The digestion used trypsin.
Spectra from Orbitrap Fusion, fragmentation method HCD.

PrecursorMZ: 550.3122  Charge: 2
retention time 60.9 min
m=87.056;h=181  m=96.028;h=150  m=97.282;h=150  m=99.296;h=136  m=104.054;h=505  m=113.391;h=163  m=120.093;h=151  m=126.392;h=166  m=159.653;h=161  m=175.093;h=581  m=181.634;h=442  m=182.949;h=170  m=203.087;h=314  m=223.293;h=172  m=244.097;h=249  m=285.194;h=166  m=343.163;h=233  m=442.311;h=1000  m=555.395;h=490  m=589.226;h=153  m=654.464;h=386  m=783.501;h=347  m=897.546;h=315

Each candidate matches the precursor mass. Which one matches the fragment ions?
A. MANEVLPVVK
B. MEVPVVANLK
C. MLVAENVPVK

A, MANEVLPVVK. Count of matched b and y ions: 6 for A, 0 for B and 1 for C.

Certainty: confident
Identified fragments: 87.056 immonium N, 104.054 immonium M, 175.093 a2, 203.087 b2, 244.097 internal NE, 343.163 internal NEV, 442.311 y4, 555.395 y5, 654.464 y6, 783.501 y7, 897.546 y8